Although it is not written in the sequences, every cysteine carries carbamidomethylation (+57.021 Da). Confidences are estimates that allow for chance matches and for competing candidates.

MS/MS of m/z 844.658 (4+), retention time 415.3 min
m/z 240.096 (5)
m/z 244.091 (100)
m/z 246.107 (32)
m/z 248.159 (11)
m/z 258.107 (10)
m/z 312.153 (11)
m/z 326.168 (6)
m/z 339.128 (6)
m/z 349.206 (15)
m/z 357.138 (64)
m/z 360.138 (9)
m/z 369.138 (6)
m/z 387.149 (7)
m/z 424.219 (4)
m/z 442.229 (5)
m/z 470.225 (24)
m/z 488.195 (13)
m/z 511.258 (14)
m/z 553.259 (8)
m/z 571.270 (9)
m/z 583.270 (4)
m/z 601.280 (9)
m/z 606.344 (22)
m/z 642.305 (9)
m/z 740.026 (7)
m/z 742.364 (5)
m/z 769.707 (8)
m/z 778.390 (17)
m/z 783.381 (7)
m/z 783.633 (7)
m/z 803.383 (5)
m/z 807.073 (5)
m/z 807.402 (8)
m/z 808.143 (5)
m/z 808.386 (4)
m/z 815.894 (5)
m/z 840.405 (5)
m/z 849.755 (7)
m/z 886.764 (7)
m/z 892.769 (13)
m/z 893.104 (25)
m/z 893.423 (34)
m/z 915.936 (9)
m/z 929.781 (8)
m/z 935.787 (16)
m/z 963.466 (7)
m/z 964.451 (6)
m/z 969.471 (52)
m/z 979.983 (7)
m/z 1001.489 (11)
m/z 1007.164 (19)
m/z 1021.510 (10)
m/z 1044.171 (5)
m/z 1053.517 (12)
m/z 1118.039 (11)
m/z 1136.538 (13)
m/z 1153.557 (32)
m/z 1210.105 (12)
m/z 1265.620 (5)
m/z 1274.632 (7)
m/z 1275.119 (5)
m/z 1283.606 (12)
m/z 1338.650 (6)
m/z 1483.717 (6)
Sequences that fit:
- [Acetyl]-ADQLTEEQIAEFKEAFSLFDKDGDGSITTK: 99%
Modifications: acetylation on the N-terminus
Calculated mass: 3374.6042 Da
Explained intensity: 80%
Precursor neutral mass: 3374.603 Da
Matched peaks:
m/z 240.096 (5) <internal-EQ-H2O>
m/z 244.091 (100) <internal-DQ>
m/z 246.107 (32) <n/a>
m/z 248.159 (11) <y2>
m/z 258.107 (10) <internal-EQ>
m/z 312.153 (11) <n/a>
m/z 326.168 (6) <n/a>
m/z 339.128 (6) <b3-H2O>
m/z 349.206 (15) <y3>
m/z 357.138 (64) <b3>
m/z 360.138 (9) <internal-TEE>
m/z 369.138 (6) <internal-EEQ-H2O>
m/z 387.149 (7) <internal-EEQ>
m/z 424.219 (4) <n/a>
m/z 442.229 (5) <a4>
m/z 470.225 (24) <b4>
m/z 488.195 (13) <internal-TEEQ>
m/z 511.258 (14) <y10^2>
m/z 553.259 (8) <b5-H2O>
m/z 571.270 (9) <b5>
m/z 583.270 (4) <n/a>
m/z 601.280 (9) <n/a>
m/z 606.344 (22) <y6>
m/z 642.305 (9) <y12^2>
m/z 740.026 (7) <n/a>
m/z 742.364 (5) <y14^2>
m/z 769.707 (8) <n/a>
m/z 778.390 (17) <y8>
m/z 783.381 (7) <n/a>
m/z 783.633 (7) <n/a>
m/z 803.383 (5) <n/a>
m/z 807.073 (5) <y22^3>
m/z 807.402 (8) <y22^3+i>
m/z 808.143 (5) <n/a>
m/z 808.386 (4) <n/a>
m/z 815.894 (5) <y15^2>
m/z 840.405 (5) <prec-NH3^4>
m/z 849.755 (7) <y23^3>
m/z 886.764 (7) <n/a>
m/z 892.769 (13) <y24^3>
m/z 893.104 (25) <y24^3+i>
m/z 893.423 (34) <y9>
m/z 915.936 (9) <y17^2>
m/z 929.781 (8) <n/a>
m/z 935.787 (16) <y25^3>
m/z 963.466 (7) <n/a>
m/z 964.451 (6) <n/a>
m/z 969.471 (52) <y26^3>
m/z 979.983 (7) <y18^2>
m/z 1001.489 (11) <n/a>
m/z 1007.164 (19) <y27^3>
m/z 1021.510 (10) <y10>
m/z 1044.171 (5) <n/a>
m/z 1053.517 (12) <y19^2>
m/z 1118.039 (11) <y20^2>
m/z 1136.538 (13) <y11>
m/z 1153.557 (32) <y21^2>
m/z 1210.105 (12) <y22^2>
m/z 1265.620 (5) <n/a>
m/z 1274.632 (7) <n/a>
m/z 1275.119 (5) <n/a>
m/z 1283.606 (12) <y12>
m/z 1338.650 (6) <y24^2>
m/z 1483.717 (6) <y14>

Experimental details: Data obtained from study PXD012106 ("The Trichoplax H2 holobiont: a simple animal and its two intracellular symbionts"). This one is from Trichoplax sp. H2. Recorded for this sample: material: whole animals. Protein digestion was performed with trypsin. Fragmentation by HCD; spectra measured on Q Exactive.